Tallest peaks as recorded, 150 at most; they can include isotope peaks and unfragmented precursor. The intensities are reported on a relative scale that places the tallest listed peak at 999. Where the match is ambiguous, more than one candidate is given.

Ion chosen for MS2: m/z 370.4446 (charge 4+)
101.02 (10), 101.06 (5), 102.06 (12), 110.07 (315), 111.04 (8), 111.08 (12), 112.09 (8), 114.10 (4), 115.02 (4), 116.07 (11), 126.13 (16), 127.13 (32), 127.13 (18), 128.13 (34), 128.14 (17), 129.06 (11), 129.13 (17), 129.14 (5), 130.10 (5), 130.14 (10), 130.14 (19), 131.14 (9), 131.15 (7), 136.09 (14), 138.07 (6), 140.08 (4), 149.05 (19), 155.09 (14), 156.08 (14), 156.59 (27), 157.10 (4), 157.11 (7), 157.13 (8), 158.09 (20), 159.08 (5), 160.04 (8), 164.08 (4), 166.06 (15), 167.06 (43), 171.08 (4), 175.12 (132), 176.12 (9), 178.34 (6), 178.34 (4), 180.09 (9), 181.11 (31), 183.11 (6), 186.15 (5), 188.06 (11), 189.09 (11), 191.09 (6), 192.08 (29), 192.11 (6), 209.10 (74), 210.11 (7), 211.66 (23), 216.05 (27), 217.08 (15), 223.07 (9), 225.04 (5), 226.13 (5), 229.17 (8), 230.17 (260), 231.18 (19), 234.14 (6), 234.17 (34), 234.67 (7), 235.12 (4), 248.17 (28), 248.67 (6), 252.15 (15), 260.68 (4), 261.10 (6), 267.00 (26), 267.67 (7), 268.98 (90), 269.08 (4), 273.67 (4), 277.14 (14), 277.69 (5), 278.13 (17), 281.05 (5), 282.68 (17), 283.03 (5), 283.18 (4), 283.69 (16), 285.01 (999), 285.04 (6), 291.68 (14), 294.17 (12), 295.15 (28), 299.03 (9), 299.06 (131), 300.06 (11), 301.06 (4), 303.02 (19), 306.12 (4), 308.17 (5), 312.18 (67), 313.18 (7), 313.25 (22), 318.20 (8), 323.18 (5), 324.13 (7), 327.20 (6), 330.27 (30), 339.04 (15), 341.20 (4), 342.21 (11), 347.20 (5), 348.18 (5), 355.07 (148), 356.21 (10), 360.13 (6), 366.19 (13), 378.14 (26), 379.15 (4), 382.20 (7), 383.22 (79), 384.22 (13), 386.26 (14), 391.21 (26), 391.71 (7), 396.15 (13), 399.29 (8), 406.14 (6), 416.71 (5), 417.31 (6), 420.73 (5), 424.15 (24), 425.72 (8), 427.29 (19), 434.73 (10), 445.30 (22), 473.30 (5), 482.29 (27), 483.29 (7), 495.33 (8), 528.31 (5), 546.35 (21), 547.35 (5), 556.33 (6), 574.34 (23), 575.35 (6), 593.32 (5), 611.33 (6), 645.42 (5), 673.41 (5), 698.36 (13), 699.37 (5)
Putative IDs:
#1 [+229.1629]-DAHK[+100.0160]SEVAHR [strong, 85%]
Mods: a TMT 6/10/11-plex tag on the N-terminus and succinylation on K4; Elemental formula: C59[13C]4H100N19[15N]O21; Monoisotopic mass: 1477.7476 Da; Matched intensity: 35%; Protein: Albumin (ALB, P02768); Position in protein: 25-34; Protein's organism: Homo sapiens
Marked peaks: immonium H (110.07), whole tag (230.17), y1 (175.12), y3 (383.22), y2 (312.18), tag reporter (128.13), tag reporter (127.13), y2-NH3 (295.15), y4 (482.29), y2++ (156.59), b4++ (391.21), y1-NH3 (158.09), tag reporter (130.14), whole tag M+1 (231.18), tag reporter (127.13), tag reporter (129.13), tag reporter (128.14), tag reporter (126.13), y3 M+1 (384.22), b7+++ (366.19), y6 (698.36), y2-H2O (294.17), immonium H M+1 (111.08), immonium E (102.06), tag reporter (130.14), b5++ (434.73), tag reporter (131.14), y1 M+1 (176.12), immonium R-NH3 (112.09), b5-H2O++ (425.72), b4++ M+1 (391.71), y1-H2O (157.11), tag reporter (131.15), y2 M+1 (313.18), b4-H2O++ (382.20), y4 M+1 (483.29), y5 (611.33), y3++ (192.11), VAH internal (308.17), tag reporter (129.14), y5-H2O (593.32), y6 M+1 (699.37), y2++ M+1 (157.10)

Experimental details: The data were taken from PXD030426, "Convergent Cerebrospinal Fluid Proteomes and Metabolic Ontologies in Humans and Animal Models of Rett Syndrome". Organisms in this study: Homo sapiens and Rattus norvegicus. The proteins were cleaved with trypsin. The spectra come from Orbitrap Fusion Lumos, and fragmentation was by HCD.